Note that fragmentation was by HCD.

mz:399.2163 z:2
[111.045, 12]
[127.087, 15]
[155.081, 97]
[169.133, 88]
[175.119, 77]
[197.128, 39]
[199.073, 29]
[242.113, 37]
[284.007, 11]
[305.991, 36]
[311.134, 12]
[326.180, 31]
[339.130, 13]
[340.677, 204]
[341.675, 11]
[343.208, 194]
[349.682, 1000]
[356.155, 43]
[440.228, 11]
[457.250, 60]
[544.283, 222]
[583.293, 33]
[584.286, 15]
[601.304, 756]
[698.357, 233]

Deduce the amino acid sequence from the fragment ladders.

The neutral mass of the precursor (m/z 399.2163, 2+) is 796.418 Da.

y ions in order from the C-terminus, measured from water plus a proton (19.018):
y1 175.119: +156.101 = R
y3 343.208: +168.089 = a mass that would fit A + P
y4 457.250: +114.042 = N
y5 544.283: +87.033 = S
y6 601.304: +57.021 = G
y7 698.357: +97.053 = P
Step from the last y ion to MH+: 99.07 = V

Sequence with mass gaps: VPGSN{168.089}R.

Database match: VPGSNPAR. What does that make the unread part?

168.089 Da is PA, whose residues add up to 168.090.
Whole peptide: calculated 796.419 Da, measured 796.418.

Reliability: almost certain, 99%
Assigned peaks:
349.682	y7++
601.304	y6
698.357	y7
544.283	y5
340.677	y7-H2O++
343.208	y3
155.081	int PG
169.133	a2
175.119	y1
457.250	y4
356.155	int PGSN
197.128	b2
242.113	int PGS
583.293	y6-H2O
326.180	y3-NH3
127.087	int PG-CO
440.228	y4-NH3